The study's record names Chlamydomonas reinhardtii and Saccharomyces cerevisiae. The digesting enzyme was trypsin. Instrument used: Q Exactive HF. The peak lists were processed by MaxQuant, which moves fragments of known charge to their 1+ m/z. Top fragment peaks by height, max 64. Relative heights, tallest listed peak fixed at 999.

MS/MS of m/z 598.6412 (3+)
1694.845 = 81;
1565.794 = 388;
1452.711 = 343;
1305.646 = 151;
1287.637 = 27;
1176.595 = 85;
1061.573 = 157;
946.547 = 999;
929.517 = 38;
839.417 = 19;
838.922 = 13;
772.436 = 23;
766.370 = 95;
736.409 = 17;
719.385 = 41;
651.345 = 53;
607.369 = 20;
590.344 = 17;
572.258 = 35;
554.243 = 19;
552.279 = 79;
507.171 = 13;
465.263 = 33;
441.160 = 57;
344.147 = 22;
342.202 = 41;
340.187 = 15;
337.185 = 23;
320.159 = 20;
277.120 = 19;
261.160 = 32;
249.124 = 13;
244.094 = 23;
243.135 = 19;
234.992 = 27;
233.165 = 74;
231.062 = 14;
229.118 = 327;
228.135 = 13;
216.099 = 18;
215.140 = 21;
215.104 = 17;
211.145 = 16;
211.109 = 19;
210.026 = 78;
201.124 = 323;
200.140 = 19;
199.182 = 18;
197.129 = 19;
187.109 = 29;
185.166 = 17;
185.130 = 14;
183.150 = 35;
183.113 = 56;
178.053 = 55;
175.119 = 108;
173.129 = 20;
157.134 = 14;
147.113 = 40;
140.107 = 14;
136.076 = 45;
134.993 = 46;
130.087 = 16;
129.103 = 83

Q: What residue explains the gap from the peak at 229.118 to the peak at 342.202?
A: The gap amounts to 113.084; the matching residue is leucine or isoleucine (L/I) at residue mass 113.084.

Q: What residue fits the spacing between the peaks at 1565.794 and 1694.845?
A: The gap amounts to 129.051; the matching residue is glutamate (E) at residue mass 129.043.

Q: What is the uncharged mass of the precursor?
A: 1792.902 Da, obtained as 3 × (m/z − 1.00728).

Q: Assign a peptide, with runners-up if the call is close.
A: VELFEDDPIEYIRR (99%)

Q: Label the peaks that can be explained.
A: 136.076: immonium Y, 175.119: y1, 183.150: internal PI-CO, 201.124: a2, 211.109: b2-H2O, 211.145: internal PI, 215.140: internal EL-CO, 229.118: b2, 231.062: internal DD, 233.165: internal LF-CO, 243.135: internal EL, 249.124: internal FE-CO, 261.160: internal LF, 277.120: internal FE, 340.187: internal PIE, 342.202: b3, 465.263: y7-NH3^2, 507.171: internal FEDD, 590.344: y4-NH3, 607.369: y4, 719.385: y5-NH3, 736.409: y5, 772.436: internal PIEYIR, 838.922: y13-H2O^2, 839.417: y13-NH3^2, 929.517: y7-NH3, 946.547: y7, 1061.573: y8, 1176.595: y9, 1287.637: y10-H2O, 1305.646: y10, 1452.711: y11, 1565.794: y12, 1694.845: y13